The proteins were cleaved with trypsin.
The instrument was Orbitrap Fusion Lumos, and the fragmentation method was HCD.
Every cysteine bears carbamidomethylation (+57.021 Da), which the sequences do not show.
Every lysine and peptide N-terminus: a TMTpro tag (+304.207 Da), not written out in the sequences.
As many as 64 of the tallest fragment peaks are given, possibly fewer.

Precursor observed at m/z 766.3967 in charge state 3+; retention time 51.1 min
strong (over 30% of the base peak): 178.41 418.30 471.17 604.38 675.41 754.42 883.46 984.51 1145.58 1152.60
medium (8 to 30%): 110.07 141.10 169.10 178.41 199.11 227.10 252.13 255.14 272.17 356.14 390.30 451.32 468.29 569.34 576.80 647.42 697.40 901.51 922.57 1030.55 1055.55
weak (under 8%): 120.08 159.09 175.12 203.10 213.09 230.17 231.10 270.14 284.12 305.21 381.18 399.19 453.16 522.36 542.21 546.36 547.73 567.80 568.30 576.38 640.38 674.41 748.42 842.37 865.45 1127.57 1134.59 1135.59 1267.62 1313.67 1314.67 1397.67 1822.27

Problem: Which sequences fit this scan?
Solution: LWAPEEDPATEGGATPVPR
Reliability: confident

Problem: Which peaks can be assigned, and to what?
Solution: 175.12 y1, 272.17 y2, 468.29 y4, 569.34 y5, 640.38 y6, 697.40 y7, 754.42 y8, 883.46 y9, 984.51 y10, 1055.55 y11, 1152.60 y12, 576.80 y12 2+, 1267.62 y13, 418.30 b1, 604.38 b2, 675.41 b3, 901.51 b5, 1030.55 b6, 1145.58 b7, 1313.67 b9, 255.14 y2-NH3, 865.45 y9-H2O, 1134.59 y12-H2O, 567.80 y12-H2O 2+, 1127.57 b7-H2O, 390.30 a1, 576.38 a2, 647.42 a3, 141.10 int AP-CO, 169.10 int AP, 199.11 int TP, 203.10 int TE-CO, 213.09 int DP, 227.10 int PE, 231.10 int TE, 252.13 int PAT-H2O, 270.14 int PAT, 284.12 int DPA, 356.14 int PEE, 399.19 int PATE, 471.17 int PEED, 159.09 imm(W), 305.21 intact tag, 568.30 y12-H2O 2+ iso1, 1135.59 y12-H2O iso1, 1314.67 b9 iso1

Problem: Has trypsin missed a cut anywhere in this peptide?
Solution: Zero.

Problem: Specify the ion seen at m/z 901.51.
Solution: The signal at m/z 901.51 is annotated b5: the first 5 residues (LWAPE), charge 1+.

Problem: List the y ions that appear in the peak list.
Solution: y1, y2, y4, y5, y6, y7, y8, y9, y10, y11, y12 and y13.